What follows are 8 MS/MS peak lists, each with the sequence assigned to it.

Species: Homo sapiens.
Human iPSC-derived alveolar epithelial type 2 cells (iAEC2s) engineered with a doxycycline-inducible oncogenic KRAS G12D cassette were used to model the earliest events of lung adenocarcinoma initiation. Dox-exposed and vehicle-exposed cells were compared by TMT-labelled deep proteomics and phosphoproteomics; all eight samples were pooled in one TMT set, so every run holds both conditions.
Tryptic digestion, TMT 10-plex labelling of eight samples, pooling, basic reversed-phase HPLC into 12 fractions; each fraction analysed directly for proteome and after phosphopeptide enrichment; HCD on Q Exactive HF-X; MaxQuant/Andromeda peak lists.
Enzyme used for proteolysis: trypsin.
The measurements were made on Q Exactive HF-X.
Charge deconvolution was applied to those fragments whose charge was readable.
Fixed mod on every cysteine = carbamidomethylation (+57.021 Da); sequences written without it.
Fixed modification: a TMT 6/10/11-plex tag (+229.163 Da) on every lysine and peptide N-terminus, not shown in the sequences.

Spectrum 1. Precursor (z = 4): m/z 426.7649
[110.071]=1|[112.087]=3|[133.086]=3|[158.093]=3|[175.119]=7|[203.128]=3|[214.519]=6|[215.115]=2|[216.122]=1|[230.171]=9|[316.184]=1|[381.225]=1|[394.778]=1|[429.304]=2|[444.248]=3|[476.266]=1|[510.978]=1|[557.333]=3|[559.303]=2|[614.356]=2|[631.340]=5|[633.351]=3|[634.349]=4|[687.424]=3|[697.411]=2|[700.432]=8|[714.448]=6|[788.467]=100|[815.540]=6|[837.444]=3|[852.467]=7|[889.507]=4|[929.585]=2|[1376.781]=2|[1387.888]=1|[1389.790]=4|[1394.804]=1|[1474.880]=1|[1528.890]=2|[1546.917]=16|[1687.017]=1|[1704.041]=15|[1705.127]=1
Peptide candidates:
#1 LKDNEKNR (good)
Monoisotopic mass: 1703.0299 Da | Mass error: +0.4 ppm
Interpreted peaks: 175.119 -> y1 | 889.507 -> y5 | 815.540 -> b3 | 929.585 -> b4 | 158.093 -> y1-NH3 | 1704.041 -> prec | 112.087 -> R-NH3 immonium | 230.171 -> whole tag

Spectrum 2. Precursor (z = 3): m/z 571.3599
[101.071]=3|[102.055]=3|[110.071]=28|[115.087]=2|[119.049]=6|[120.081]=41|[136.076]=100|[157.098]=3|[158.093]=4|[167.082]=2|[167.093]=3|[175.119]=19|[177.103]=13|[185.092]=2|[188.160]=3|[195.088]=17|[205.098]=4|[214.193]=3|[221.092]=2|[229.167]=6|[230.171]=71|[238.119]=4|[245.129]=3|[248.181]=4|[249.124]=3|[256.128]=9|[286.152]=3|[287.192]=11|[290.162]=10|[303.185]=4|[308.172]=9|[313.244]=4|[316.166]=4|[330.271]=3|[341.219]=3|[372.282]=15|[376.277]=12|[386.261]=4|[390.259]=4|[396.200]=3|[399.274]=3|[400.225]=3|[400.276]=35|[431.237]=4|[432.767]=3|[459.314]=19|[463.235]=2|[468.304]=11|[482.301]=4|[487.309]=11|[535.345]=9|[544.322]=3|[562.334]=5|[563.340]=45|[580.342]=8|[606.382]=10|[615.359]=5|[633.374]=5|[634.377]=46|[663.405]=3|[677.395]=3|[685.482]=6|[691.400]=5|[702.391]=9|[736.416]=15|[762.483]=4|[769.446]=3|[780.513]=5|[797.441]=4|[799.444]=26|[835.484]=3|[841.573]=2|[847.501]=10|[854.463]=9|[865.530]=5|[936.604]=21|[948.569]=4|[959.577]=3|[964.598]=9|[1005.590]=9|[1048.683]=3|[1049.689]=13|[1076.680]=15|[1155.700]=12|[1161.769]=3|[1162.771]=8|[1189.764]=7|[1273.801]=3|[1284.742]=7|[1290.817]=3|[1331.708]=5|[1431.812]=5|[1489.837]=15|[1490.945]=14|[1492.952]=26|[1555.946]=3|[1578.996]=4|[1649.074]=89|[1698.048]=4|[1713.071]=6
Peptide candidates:
#1 GRPGPIGVLLM(+15.99)K (good)
Monoisotopic mass: 1711.0584 Da | Mass error: -0.3 ppm
Interpreted peaks: 376.277 -> y1 | 287.192 -> b1 | 432.767 -> b7^2+ | 482.301 -> b8^2+ | 1076.680 -> b9 | 1189.764 -> b10 | 459.314 -> y2-CH4SO | 685.482 -> y4-CH4SO | 841.573 -> y6-CH4SO | 1155.700 -> y9-NH3 | 580.342 -> b4-NH3 | 677.395 -> b5-NH3 | 847.501 -> b7-NH3 | 1048.683 -> a9 | 1161.769 -> a10 | 230.171 -> whole tag

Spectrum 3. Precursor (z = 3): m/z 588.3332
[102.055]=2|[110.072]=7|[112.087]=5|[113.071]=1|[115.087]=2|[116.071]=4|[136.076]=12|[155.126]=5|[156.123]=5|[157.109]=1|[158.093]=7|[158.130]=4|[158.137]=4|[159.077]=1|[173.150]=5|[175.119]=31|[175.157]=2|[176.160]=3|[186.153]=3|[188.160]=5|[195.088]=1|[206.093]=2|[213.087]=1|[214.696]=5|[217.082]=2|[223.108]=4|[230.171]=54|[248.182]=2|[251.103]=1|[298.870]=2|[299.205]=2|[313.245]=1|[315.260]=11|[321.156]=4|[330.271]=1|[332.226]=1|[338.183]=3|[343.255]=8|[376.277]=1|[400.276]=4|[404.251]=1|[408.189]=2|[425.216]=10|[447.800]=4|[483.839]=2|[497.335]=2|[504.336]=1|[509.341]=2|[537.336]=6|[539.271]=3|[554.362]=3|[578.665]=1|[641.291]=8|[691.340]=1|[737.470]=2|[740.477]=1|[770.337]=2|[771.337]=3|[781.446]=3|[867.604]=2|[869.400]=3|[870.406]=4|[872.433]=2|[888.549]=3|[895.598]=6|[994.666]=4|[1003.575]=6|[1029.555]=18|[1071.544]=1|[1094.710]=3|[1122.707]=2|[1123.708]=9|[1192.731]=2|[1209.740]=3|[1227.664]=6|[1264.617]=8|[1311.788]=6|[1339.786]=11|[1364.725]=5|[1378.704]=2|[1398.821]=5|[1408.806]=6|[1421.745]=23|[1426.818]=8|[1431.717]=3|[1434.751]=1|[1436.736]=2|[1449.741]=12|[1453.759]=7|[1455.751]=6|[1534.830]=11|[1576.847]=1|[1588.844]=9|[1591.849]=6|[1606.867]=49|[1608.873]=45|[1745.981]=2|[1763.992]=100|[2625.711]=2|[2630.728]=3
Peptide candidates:
#1 IGHKVESESYR (firm)
Monoisotopic mass: 1761.9779 Da | Mass error: -0.1 ppm
Interpreted peaks: 175.119 -> y1 | 338.183 -> y2 | 425.216 -> y3 | 641.291 -> y5 | 770.337 -> y6 | 869.400 -> y7 | 343.255 -> b1 | 400.276 -> b2 | 537.336 -> b3 | 447.800 -> b4^2+ | 497.335 -> b5^2+ | 1122.707 -> b6 | 1209.740 -> b7 | 157.109 -> y1-H2O | 158.093 -> y1-NH3 | 321.156 -> y2-NH3 | 408.189 -> y3-NH3 | 315.260 -> a1 | 509.341 -> a3 | 1094.710 -> a6 | 102.055 -> E immonium | 110.072 -> H immonium | 112.087 -> R-NH3 immonium | 136.076 -> Y immonium | 230.171 -> whole tag

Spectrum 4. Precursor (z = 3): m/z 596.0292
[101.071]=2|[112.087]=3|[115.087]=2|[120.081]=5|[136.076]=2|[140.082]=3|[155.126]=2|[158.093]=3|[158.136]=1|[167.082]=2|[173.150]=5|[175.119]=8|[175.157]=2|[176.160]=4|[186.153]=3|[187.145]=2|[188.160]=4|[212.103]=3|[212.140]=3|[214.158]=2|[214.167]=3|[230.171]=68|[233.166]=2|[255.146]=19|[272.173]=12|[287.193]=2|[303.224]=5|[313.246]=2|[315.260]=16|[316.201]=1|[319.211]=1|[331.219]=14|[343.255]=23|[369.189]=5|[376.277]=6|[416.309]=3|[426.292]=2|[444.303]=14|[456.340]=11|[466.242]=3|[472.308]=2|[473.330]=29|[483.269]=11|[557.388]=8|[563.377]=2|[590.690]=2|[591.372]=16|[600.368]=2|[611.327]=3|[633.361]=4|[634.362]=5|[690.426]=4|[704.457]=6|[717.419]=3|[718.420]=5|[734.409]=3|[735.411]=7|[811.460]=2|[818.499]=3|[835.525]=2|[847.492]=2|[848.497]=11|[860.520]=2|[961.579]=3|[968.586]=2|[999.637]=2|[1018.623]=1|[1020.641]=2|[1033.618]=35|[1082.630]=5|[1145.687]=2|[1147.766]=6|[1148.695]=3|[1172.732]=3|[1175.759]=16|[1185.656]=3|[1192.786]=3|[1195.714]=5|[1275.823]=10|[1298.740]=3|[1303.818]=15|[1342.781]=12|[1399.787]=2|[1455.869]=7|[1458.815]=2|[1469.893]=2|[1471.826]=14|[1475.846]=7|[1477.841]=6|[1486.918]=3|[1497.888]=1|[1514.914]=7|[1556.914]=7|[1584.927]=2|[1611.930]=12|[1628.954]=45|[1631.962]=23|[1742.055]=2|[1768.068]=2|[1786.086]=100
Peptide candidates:
#1 TIFLNKQPNPR (firm)
Monoisotopic mass: 1785.0667 Da | Mass error: -0.5 ppm
Interpreted peaks: 175.119 -> y1 | 272.173 -> y2 | 483.269 -> y4 | 611.327 -> y5 | 968.586 -> y6 | 1082.630 -> y7 | 1195.714 -> y8 | 1342.781 -> y9 | 1455.869 -> y10 | 331.219 -> b1 | 444.303 -> b2 | 591.372 -> b3 | 704.457 -> b4 | 818.499 -> b5 | 1175.759 -> b6 | 1303.818 -> b7 | 1514.914 -> b9 | 158.093 -> y1-NH3 | 255.146 -> y2-NH3 | 369.189 -> y3-NH3 | 466.242 -> y4-NH3 | 426.292 -> b2-H2O | 1497.888 -> b9-NH3 | 303.224 -> a1 | 416.309 -> a2 | 563.377 -> a3 | 1147.766 -> a6 | 1275.823 -> a7 | 1486.918 -> a9 | 1786.086 -> prec | 600.368 -> int(NKQ) | 101.071 -> Q immonium | 112.087 -> R-NH3 immonium | 120.081 -> F immonium | 230.171 -> whole tag

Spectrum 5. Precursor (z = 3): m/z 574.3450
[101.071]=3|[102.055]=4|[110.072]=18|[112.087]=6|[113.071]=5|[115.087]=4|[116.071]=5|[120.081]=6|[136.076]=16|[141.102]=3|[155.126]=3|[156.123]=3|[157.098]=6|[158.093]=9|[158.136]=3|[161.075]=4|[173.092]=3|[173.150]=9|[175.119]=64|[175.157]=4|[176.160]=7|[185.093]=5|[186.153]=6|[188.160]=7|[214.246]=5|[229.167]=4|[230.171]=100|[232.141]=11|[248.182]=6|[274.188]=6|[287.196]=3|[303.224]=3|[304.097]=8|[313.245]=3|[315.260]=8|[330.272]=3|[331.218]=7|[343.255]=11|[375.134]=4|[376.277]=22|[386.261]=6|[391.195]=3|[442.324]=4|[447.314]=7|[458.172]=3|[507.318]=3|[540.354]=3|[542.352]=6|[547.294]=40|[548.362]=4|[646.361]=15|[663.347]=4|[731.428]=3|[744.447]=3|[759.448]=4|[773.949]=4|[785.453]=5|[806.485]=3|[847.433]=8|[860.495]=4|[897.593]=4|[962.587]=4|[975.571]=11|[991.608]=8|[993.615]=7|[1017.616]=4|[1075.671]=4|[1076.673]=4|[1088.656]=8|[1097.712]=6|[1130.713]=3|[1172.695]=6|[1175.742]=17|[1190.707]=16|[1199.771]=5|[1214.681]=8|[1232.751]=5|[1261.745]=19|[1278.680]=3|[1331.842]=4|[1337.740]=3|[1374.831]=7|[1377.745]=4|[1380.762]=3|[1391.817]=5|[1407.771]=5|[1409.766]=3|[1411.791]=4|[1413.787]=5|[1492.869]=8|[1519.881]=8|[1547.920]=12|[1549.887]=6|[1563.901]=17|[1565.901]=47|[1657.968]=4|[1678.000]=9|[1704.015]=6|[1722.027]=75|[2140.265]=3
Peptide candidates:
#1 TTDVLTIKTDR (firm)
Monoisotopic mass: 1720.0136 Da | Mass error: -0.3 ppm
Interpreted peaks: 175.119 -> y1 | 391.195 -> y3 | 962.587 -> y6 | 1075.671 -> y7 | 331.218 -> b1 | 547.294 -> b3 | 646.361 -> b4 | 759.448 -> b5 | 860.495 -> b6 | 158.093 -> y1-NH3 | 731.428 -> y4-NH3 | 303.224 -> a1 | 112.087 -> R-NH3 immonium | 230.171 -> whole tag | 1076.673 -> y7 M+1

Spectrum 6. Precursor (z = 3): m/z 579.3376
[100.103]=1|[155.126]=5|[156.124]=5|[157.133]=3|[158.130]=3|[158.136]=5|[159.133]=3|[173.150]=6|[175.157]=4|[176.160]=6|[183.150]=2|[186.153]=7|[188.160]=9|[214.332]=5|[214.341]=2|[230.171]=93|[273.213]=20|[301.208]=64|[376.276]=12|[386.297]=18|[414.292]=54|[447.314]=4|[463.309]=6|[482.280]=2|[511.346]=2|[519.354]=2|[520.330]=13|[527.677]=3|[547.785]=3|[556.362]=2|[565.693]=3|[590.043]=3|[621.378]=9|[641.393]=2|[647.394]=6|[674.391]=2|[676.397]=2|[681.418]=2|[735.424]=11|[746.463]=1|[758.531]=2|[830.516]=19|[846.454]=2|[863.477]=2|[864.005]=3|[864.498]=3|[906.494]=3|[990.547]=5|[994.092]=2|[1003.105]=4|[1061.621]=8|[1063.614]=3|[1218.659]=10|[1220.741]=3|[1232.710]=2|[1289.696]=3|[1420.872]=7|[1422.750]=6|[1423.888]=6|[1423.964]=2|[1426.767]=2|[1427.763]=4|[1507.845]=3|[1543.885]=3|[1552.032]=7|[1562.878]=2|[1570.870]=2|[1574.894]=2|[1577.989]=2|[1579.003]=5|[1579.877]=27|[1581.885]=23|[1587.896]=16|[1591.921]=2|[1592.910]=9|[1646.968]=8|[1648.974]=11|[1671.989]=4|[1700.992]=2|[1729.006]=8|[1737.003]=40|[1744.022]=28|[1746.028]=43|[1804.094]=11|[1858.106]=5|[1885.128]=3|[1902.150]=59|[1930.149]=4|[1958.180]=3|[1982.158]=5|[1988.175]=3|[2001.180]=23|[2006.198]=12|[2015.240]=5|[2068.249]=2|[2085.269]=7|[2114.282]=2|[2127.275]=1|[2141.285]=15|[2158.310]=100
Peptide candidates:
#1 GAKDCVEAAK (good)
Monoisotopic mass: 1734.9907 Da | Mass error: +0.2 ppm
Interpreted peaks: 376.276 -> y1 | 447.314 -> y2 | 647.394 -> y4 | 746.463 -> y5 | 906.494 -> y6 | 830.516 -> b4 | 990.547 -> b5 | 1218.659 -> b7 | 1289.696 -> b8 | 230.171 -> whole tag

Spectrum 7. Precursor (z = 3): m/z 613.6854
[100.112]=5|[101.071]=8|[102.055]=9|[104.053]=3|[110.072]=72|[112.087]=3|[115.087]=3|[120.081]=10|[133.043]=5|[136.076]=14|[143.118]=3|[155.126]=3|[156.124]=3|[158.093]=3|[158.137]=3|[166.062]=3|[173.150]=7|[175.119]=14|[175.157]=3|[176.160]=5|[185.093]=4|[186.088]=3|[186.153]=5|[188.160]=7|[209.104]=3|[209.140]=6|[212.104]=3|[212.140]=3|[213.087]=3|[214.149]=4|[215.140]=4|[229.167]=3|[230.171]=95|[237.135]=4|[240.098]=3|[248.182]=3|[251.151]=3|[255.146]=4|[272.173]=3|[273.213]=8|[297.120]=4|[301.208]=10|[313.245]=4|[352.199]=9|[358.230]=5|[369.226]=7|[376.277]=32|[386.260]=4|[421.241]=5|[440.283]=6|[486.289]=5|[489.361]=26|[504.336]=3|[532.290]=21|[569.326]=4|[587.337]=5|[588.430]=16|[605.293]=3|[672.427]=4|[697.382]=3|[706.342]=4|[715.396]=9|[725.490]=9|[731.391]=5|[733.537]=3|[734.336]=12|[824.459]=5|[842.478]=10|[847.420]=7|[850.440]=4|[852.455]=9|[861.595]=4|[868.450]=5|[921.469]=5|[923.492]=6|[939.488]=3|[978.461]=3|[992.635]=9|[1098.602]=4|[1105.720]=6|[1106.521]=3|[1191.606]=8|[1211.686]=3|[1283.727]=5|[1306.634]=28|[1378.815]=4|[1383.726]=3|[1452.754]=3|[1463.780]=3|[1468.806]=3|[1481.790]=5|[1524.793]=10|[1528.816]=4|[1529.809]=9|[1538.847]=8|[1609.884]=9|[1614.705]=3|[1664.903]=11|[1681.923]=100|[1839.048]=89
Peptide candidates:
#1 ACGSEIMQKK (good)
Monoisotopic mass: 1838.0363 Da | Mass error: -1.0 ppm
Interpreted peaks: 376.277 -> y1 | 733.537 -> y2 | 861.595 -> y3 | 992.635 -> y4 | 1105.720 -> y5 | 1378.815 -> y8 | 1538.847 -> y9 | 301.208 -> b1 | 605.293 -> b4 | 734.336 -> b5 | 847.420 -> b6 | 978.461 -> b7 | 1106.521 -> b8 | 1463.780 -> b9 | 273.213 -> a1 | 706.342 -> a5 | 1839.048 -> prec | 101.071 -> Q immonium | 102.055 -> E immonium | 104.053 -> M immonium | 133.043 -> C(cam) immonium | 230.171 -> whole tag

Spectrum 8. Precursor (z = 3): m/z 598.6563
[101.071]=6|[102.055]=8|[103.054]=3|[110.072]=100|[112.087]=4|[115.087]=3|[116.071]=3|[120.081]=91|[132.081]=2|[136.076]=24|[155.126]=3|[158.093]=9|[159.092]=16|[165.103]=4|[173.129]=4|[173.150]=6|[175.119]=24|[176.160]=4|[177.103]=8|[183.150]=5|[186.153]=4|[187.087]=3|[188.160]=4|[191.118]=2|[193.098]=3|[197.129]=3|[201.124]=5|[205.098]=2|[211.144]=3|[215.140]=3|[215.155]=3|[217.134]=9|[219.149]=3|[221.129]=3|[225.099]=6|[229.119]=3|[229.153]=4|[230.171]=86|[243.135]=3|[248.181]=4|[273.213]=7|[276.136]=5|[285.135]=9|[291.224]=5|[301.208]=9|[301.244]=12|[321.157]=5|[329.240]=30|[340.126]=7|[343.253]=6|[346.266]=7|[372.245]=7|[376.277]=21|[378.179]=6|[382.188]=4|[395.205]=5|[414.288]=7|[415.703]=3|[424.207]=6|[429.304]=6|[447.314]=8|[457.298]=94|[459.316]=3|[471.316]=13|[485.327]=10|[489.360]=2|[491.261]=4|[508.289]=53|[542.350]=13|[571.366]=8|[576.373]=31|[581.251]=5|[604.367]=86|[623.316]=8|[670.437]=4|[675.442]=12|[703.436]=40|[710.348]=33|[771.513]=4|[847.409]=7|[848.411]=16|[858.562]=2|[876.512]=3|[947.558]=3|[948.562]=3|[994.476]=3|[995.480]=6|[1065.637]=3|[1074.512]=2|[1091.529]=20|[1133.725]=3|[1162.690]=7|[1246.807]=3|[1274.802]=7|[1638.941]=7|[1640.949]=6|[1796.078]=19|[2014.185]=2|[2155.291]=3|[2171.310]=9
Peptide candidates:
#1 VQFVPFHSDLGYR (firm)
Monoisotopic mass: 1792.9463 Da | Mass error: +0.4 ppm
Interpreted peaks: 175.119 -> y1 | 395.205 -> y3 | 508.289 -> y4 | 623.316 -> y5 | 710.348 -> y6 | 847.409 -> y7 | 424.207 -> y7^2+ | 994.476 -> y8 | 1091.529 -> y9 | 329.240 -> b1 | 457.298 -> b2 | 604.367 -> b3 | 703.436 -> b4 | 947.558 -> b6 | 158.093 -> y1-NH3 | 321.157 -> y2-NH3 | 378.179 -> y3-NH3 | 491.261 -> y4-NH3 | 1074.512 -> y9-NH3 | 301.244 -> a1 | 429.304 -> a2 | 576.373 -> a3 | 675.442 -> a4 | 197.129 -> int(VP) | 201.124 -> int(DL-CO) | 225.099 -> int(HS) | 229.119 -> int(DL) | 276.136 -> int(QF) | 285.135 -> int(FH) | 340.126 -> int(HSD) | 382.188 -> int(PFH) | 101.071 -> Q immonium | 110.072 -> H immonium | 112.087 -> R-NH3 immonium | 120.081 -> F immonium | 136.076 -> Y immonium | 230.171 -> whole tag